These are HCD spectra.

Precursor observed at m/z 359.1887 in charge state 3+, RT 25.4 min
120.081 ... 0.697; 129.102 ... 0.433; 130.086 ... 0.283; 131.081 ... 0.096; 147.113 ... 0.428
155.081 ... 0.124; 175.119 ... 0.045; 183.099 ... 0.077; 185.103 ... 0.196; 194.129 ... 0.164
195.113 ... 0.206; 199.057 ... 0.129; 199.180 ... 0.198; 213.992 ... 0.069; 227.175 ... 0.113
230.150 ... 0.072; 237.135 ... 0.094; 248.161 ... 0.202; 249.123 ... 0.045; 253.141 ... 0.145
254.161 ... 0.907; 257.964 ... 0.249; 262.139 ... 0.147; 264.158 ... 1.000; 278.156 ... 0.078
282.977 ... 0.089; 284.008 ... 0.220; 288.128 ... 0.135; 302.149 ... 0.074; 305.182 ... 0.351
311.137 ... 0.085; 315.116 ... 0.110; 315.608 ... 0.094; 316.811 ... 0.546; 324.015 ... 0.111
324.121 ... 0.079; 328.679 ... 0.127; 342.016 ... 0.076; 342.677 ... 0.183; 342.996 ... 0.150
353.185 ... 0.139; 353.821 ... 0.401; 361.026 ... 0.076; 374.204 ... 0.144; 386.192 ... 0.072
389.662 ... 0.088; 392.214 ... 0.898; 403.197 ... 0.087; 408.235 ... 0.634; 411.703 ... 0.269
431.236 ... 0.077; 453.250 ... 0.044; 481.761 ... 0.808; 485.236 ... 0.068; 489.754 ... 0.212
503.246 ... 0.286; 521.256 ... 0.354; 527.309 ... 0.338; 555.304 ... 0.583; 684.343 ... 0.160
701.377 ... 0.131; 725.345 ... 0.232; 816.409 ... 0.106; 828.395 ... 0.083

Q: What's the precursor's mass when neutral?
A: Applying (m/z − 1.00728) × 3 yields 1074.544 Da.

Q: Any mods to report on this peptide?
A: None to report.

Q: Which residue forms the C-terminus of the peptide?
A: K, that is, lysine.

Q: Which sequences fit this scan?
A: PRPGFESGTK 0.99

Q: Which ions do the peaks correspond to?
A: 120.08: imm. F, 129.10: y1-H2O+, 130.09: y1-NH3+, 147.11: y1+, 155.08: PG internal, 230.15: y2-H2O+, 237.14: b2-NH3+, 248.16: y2+, 254.16: b2+, 278.16: b5++, 302.15: PGF internal, 305.18: y3+, 342.68: b6++, 353.19: prec-H2O+++, 374.20: y4-H2O+, 386.19: b7++, 392.21: y4+, 408.24: b4+, 411.70: y8++, 489.75: y9++, 503.25: y5-H2O+, 521.26: y5+, 527.31: a5+, 555.30: b5+, 684.34: b6+, 725.35: y7+, 828.40: b8+

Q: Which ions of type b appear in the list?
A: b2, b4, b5, b6, b7 and b8.

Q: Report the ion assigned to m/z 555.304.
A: m/z 555.304: b5+, the first 5 residues (PRPGF), charge 1+.

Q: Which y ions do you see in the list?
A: y1, y2, y3, y4, y5, y7, y8 and y9.